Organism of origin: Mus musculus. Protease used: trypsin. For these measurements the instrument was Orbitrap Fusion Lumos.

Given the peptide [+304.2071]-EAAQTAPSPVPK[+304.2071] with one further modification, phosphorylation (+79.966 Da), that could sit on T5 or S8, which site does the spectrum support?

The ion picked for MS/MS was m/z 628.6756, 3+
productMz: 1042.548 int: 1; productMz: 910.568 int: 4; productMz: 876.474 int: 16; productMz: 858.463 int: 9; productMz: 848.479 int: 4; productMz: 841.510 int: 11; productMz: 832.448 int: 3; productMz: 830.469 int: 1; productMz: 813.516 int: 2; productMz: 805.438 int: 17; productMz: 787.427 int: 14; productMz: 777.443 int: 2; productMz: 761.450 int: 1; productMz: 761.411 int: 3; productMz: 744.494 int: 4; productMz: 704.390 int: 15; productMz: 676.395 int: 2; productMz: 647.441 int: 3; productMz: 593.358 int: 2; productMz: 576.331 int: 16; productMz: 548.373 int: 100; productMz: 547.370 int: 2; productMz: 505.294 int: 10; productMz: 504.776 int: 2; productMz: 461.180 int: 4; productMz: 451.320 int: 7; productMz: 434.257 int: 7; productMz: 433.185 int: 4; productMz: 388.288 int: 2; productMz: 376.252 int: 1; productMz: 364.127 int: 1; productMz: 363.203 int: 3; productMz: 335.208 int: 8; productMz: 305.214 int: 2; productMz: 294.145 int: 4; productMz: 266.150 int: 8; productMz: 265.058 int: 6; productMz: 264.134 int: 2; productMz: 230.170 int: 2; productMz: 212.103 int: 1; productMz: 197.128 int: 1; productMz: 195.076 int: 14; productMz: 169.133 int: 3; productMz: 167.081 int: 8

The modification lies on S8, hence [+304.2071]-EAAQTAPS[+79.9663]PVPK[+304.2071]. There is a fit between y6++ at 504.776, b5 at 805.438 and b6 at 876.474 and S8, and none between y6++ at 504.776, b5 at 805.438 and b6 at 876.474 and T5.

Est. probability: 0.99
Peaks accounted for: {"451.320": "y1 +K[+304.2071]", "548.373": "y2 +P", "647.441": "y3 +V", "744.494": "y4 +P", "504.776": "y6++ +PS[+79.9663]", "434.257": "b1 +[+304.2071]-E", "505.294": "b2 +A", "576.331": "b3 +A", "704.390": "b4 +Q", "805.438": "b5 +T", "876.474": "b6 +A", "813.516": "y5-H3PO4", "910.568": "y6-H3PO4", "787.427": "b5-H2O", "858.463": "b6-H2O", "1042.548": "b8-H3PO4", "676.395": "a4", "777.443": "a5", "848.479": "a6", "169.133": "int PV-CO", "197.128": "int PV", "265.058": "int PS[+79.9663]", "364.127": "int S[+79.9663]PV", "461.180": "int PS[+79.9663]PV", "305.214": "intact tag"}